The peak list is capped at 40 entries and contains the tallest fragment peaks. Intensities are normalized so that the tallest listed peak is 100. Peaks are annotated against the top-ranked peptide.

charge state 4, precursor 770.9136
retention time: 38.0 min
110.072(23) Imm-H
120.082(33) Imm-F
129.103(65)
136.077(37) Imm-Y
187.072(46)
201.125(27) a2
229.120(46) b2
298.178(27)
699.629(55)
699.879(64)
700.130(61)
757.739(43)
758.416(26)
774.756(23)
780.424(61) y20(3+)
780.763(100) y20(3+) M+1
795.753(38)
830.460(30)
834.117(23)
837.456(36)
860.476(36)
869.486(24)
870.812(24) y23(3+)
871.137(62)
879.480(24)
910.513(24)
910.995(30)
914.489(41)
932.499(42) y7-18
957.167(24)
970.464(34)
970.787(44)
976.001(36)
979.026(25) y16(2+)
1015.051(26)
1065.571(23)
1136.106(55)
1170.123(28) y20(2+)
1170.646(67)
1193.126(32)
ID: IDLETGLPLTAHTTNPVPFILVDERYR
Chance of being right: 0.60
Competing matches: none of these, probability 0.40
Observed mass: 3079.625 Da

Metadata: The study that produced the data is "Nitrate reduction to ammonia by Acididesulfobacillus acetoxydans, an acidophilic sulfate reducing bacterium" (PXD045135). The sample material stems from Acididesulfobacillus acetoxydans. Conditions of this sample: strain: DSM 29876; material: cells; medium: anoxic basal medium with glycerol and yeast extract; time: mid-exponential phase; treatment: nitrate as electron acceptor (20 mM nitrate). Proteolysis: trypsin. Spectra were recorded on Orbitrap Exploris 480 using HCD fragmentation.